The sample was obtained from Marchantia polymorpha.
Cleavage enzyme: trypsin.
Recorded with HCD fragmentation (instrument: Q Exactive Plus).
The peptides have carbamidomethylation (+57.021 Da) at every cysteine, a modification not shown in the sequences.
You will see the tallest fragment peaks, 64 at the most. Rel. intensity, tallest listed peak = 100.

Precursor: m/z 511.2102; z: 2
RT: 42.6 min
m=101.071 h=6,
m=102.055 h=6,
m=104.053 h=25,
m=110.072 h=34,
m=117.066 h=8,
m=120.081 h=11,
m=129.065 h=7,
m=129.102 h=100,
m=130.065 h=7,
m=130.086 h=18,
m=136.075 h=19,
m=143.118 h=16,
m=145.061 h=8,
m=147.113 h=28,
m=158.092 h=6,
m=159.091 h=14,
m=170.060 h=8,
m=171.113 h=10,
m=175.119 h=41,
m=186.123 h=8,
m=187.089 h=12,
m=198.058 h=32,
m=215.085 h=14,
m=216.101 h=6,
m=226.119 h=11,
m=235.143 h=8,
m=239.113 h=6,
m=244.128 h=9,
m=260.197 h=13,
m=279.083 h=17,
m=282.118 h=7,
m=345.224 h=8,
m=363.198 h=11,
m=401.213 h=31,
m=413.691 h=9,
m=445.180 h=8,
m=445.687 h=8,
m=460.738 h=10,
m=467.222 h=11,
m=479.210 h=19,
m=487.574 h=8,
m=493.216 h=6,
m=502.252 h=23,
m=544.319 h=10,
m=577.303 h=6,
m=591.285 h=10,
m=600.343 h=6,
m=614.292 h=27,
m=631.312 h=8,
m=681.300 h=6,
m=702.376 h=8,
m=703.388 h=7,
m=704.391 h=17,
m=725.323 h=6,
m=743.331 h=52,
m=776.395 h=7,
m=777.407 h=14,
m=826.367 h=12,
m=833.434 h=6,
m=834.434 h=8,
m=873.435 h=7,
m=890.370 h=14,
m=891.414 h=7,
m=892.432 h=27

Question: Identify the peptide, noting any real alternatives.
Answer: MM[Oxidation]EFYER
Estimated confidence: near certain, 98%

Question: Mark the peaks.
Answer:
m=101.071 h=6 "none",
m=102.055 h=6 "E immonium",
m=104.053 h=25 "M immonium",
m=110.072 h=34 "none",
m=117.066 h=8 "none",
m=120.081 h=11 "F immonium",
m=129.065 h=7 "none",
m=129.102 h=100 "none",
m=130.065 h=7 "none",
m=130.086 h=18 "none",
m=136.075 h=19 "Y immonium",
m=143.118 h=16 "none",
m=145.061 h=8 "none",
m=147.113 h=28 "none",
m=158.092 h=6 "y1-NH3",
m=159.091 h=14 "none",
m=170.060 h=8 "none",
m=171.113 h=10 "none",
m=175.119 h=41 "y1",
m=186.123 h=8 "none",
m=187.089 h=12 "none",
m=198.058 h=32 "none",
m=215.085 h=14 "b2-CH4SO",
m=216.101 h=6 "none",
m=226.119 h=11 "none",
m=235.143 h=8 "none",
m=239.113 h=6 "none",
m=244.128 h=9 "none",
m=260.197 h=13 "none",
m=279.083 h=17 "b2",
m=282.118 h=7 "none",
m=345.224 h=8 "none",
m=363.198 h=11 "none",
m=401.213 h=31 "none",
m=413.691 h=9 "y6-CH4SO²⁺",
m=445.180 h=8 "none",
m=445.687 h=8 "y6²⁺",
m=460.738 h=10 "none",
m=467.222 h=11 "y3",
m=479.210 h=19 "precursor-CH4SO²⁺",
m=487.574 h=8 "none",
m=493.216 h=6 "none",
m=502.252 h=23 "none",
m=544.319 h=10 "none",
m=577.303 h=6 "none",
m=591.285 h=10 "none",
m=600.343 h=6 "none",
m=614.292 h=27 "y4",
m=631.312 h=8 "none",
m=681.300 h=6 "none",
m=702.376 h=8 "none",
m=703.388 h=7 "none",
m=704.391 h=17 "none",
m=725.323 h=6 "y5-H2O",
m=743.331 h=52 "y5",
m=776.395 h=7 "none",
m=777.407 h=14 "none",
m=826.367 h=12 "y6-CH4SO",
m=833.434 h=6 "none",
m=834.434 h=8 "none",
m=873.435 h=7 "none",
m=890.370 h=14 "y6",
m=891.414 h=7 "none",
m=892.432 h=27 "none"

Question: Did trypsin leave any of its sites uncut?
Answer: No site was missed.

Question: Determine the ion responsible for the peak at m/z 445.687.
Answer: m/z 445.687 corresponds to y6²⁺, i.e. the last 6 residues (MEFYER), charge 2+.

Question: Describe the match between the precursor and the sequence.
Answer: The error is +1.3 ppm relative to the theoretical m/z of 511.2095.

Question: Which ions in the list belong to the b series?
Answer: b2.